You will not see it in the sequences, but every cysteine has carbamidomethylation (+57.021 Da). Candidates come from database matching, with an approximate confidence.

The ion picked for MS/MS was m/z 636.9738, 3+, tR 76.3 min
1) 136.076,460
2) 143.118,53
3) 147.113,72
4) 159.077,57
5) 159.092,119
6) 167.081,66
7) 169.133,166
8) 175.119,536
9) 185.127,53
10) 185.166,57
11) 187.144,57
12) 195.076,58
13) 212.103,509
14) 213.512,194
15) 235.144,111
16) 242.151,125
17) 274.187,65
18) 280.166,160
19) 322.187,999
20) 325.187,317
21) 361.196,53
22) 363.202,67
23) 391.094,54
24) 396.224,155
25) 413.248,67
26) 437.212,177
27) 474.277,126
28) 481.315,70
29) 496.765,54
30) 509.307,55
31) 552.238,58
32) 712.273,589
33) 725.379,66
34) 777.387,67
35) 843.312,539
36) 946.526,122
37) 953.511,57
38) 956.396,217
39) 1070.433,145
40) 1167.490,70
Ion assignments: 175.119 y1, 322.187 y2, 437.212 y3, 552.238 y4, 712.273 y5, 843.312 y6, 956.396 y7, 1070.433 y8, 1167.490 y9, 413.248 b4, 953.511 b9, 212.103 b2-NH3, 325.187 b3-NH3, 396.224 b4-NH3, 509.307 b5-NH3, 725.379 b7-NH3, 185.127 int(LA), 242.151 int(GLA), 391.094 int(CDD)
First choice: [Carbamyl]-KGLAIDTPNLMCDDFR 70%; or K[Carbamyl]GLAIDTPNLMCDDFR 15%
Measured neutral mass: 1907.900 Da

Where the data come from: Species sampled: Dreissena polymorpha. Cleavage enzyme: trypsin. Spectrometer: Q Exactive HF.